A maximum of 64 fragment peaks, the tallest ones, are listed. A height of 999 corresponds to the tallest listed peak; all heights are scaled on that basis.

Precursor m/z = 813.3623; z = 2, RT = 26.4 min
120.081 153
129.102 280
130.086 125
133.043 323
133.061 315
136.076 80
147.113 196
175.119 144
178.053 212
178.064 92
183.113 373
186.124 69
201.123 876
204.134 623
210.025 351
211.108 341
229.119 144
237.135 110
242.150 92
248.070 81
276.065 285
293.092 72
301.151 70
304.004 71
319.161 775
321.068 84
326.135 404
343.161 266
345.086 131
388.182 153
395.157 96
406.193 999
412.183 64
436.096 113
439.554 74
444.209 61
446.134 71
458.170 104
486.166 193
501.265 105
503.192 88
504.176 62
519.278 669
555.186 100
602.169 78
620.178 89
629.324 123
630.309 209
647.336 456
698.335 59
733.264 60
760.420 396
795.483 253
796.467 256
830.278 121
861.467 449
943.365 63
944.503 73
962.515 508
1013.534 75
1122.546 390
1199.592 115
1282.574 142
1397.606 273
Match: EVDC(cam)C(cam)TTLQLSN(deam)GK 99%
Matched intensity: 71%; Cleavages seen: 12 of 13; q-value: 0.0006; Observed mass: 1624.710 Da
Explained peaks: 406.193 [y4]; 201.123 [a2]; 319.161 [y3]; 519.278 [y5]; 204.134 [y2]; 962.515 [y9]; 647.336 [y6]; 861.467 [y8]; 326.135 [b3-H2O]; 760.420 [y7]; 1122.546 [y10]; 211.108 [b2-H2O]; 133.043 [Imm-C(cam)]; 276.065 [internal DC(cam)]; 129.102 [y1-H2O]; 1397.606 [y12]; 630.309 [y6-NH3]; 147.113 [y1]; 486.166 [b4-H2O]; 388.182 [y4-H2O]; 229.119 [b2]; 1282.574 [y11]; 130.086 [y1-NH3]; 629.324 [y6-H2O]; 436.096 [internal DC(cam)C(cam)]; 501.265 [y5-H2O]; 242.150 [internal LQ]; 321.068 [internal C(cam)C(cam)]; 248.070 [internal DC(cam)-CO]; 944.503 [y9-H2O]; 301.151 [y3-H2O]; 186.124 [y2-H2O]; 504.176 [b4]; 444.209 [internal QLSN(deam)]

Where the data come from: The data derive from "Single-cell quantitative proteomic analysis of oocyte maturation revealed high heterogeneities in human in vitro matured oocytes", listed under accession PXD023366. The biological material was derived from Homo sapiens. Conditions of this sample: material: oocyte (single cell); time: metaphase II; treatment: in vitro maturation. Peptides were produced with trypsin as the protease. Instrument: Q Exactive HF; fragmentation: HCD.